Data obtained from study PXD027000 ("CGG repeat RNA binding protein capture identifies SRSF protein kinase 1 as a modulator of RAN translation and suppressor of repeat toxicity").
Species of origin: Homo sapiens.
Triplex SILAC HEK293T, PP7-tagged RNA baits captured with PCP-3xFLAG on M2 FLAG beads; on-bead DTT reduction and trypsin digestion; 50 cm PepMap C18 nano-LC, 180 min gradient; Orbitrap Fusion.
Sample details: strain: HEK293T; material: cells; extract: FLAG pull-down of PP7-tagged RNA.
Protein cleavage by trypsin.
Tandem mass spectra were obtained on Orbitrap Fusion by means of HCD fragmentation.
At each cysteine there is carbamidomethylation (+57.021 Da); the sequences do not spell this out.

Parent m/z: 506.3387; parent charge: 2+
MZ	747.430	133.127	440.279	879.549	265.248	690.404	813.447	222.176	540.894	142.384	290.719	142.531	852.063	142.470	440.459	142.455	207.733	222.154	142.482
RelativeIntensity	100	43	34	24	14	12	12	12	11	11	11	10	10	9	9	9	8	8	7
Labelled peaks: y2 at 222.176, y7 at 690.404, y8 at 747.430, y9 at 879.549, y9²⁺ at 440.279, b2 at 265.248, y1-H2O at 133.127
Plausible peptides: {"K[Label:2H(4)]K[Label:2H(4)]GPTAAQAK[Label:2H(4)]": 0.85, "another sequence or form": 0.15}
PTMs: a SILAC label on K1, a SILAC label on K2 and a SILAC label on K10 | Chemical formula: C43H66[2H]12N14O13 | Error: +0.2 ppm | Share of listed intensity explained: 67% | Cleavages seen: 4 of 9 | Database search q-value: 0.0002 | From protein: Endothelial differentiation-related factor 1 (EDF1, O60869) | Location: 14-23 | Protein's organism: Homo sapiens | Precursor neutral mass: 1010.663 Da | Order not shown by the fragments: P4-Q8, A9-K10